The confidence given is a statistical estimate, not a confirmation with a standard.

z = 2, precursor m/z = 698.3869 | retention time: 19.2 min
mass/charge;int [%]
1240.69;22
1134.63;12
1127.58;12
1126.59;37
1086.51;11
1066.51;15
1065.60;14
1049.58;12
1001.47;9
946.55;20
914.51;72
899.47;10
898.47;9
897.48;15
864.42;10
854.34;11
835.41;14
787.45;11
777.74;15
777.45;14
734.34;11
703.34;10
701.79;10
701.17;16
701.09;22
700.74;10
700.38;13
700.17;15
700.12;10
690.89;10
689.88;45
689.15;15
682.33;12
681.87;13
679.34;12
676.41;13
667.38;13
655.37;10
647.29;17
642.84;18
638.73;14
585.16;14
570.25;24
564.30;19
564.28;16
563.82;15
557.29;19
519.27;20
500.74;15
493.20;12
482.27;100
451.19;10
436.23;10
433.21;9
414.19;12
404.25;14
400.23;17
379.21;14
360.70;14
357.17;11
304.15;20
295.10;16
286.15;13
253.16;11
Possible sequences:
* IRPDHTLLFQR (confidence 0.99)
PTMs: none | Chemical formula: C63H102N20O16 | Precursor mass error: -13.6 ppm | Matched intensity: 31% | Backbone bonds with an ion: 4 of 10 | Measured neutral mass: 1394.759 Da | Order taken from the database: I1-R2, P3-D4, L7-R11
Annotated peaks: y(5) at 676.41; y(6) at 777.45; y(7) at 914.51; y(9) at 1126.59; b(4) at 482.27; y(2)-NH3 at 286.15; y(7)-NH3 at 897.48; b(2)-NH3 at 253.16; precursor-NH3²⁺ at 689.88; int(PDHT) at 451.19

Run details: Recorded for this sample: organism: Macaca fascicularis; material: sperm. Digestion enzyme: trypsin. Instrument | timsTOF Pro.